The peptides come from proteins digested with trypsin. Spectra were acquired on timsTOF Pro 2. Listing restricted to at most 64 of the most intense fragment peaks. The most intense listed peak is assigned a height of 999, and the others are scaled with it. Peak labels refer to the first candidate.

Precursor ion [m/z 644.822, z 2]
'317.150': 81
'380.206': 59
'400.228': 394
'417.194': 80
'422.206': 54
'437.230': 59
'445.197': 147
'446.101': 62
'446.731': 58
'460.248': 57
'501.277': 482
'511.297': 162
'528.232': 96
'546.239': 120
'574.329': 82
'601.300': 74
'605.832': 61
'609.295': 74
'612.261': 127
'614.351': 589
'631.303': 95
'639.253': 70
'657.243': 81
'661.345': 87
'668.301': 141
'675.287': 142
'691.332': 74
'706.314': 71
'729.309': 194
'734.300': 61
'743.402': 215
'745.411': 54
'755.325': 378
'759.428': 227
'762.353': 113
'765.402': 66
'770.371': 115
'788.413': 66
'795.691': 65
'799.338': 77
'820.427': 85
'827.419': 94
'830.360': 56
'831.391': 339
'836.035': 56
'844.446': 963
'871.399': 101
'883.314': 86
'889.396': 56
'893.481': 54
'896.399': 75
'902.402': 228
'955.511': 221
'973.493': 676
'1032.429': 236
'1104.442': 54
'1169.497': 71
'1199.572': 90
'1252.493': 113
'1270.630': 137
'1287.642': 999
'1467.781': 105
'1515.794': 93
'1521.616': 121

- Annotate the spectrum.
  400.228 y_3 +PQR | 501.277 y_4 +T | 614.351 y_5 +L | 743.402 y_6 +E | 844.446 y_7 +T | 973.493 y_8 +E | 601.300 y_10++ +DI | 445.197 b_4 | 546.239 b_5 +T | 675.287 b_6 +E | 827.419 y_7-NH3 | 528.232 b_5-H2O | 770.371 b_7-H2O | 871.399 b_8-H2O | 417.194 a_4

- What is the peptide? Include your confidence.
  SDIETELTPQR
Certainty: very strong, 99%
Runners-up: nothing close
Likely co-fragmented peptide: HIFSEDTSDFSGM[Oxidation]SETK/3 at m/z 645.27, with 755.325 y_7 | 830.360 b_7 | 1032.429 b_9 | 1104.442 y_10